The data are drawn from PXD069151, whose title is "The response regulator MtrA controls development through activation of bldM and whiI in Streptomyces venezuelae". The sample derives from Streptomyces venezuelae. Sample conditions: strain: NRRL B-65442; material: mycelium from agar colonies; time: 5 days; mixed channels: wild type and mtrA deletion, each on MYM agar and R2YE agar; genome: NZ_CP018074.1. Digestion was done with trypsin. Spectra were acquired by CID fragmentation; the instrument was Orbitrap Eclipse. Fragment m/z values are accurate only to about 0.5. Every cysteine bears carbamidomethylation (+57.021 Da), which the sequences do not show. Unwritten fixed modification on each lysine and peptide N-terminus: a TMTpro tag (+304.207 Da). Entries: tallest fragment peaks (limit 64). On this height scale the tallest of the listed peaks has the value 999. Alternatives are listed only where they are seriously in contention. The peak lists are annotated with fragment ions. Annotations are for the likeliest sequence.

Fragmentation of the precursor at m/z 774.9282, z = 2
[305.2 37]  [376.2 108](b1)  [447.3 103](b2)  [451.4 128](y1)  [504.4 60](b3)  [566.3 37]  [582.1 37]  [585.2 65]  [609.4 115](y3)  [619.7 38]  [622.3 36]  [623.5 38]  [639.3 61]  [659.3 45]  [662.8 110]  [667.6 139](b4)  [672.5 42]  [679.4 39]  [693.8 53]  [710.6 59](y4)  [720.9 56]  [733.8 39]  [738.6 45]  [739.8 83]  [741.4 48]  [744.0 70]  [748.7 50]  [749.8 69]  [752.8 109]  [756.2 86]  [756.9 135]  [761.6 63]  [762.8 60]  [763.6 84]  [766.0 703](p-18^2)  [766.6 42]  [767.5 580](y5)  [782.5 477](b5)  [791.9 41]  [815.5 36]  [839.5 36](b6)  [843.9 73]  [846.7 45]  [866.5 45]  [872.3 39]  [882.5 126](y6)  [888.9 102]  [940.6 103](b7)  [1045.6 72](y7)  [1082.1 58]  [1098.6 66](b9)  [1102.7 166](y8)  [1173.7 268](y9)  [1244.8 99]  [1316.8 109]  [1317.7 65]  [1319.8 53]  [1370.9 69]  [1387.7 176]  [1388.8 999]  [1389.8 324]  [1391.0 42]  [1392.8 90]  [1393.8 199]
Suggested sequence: AAGYDGTGTK
Assignment confidence: 0.99
Elemental formula: C55[13C]14H111N13[15N]4O22; Calculated monoisotopic mass: 1547.8441 Da; Precursor mass error: -1.4 ppm; Intensity explained: 43%; Backbone bonds with an ion: 8 of 9; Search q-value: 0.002; Protein: Peptidase (DEJ46_08700, A0A5P2AMV2); Taxon: Streptomyces venezuelae; Termini: one end was not made by the enzyme; Stretches of unproven order: G8-T9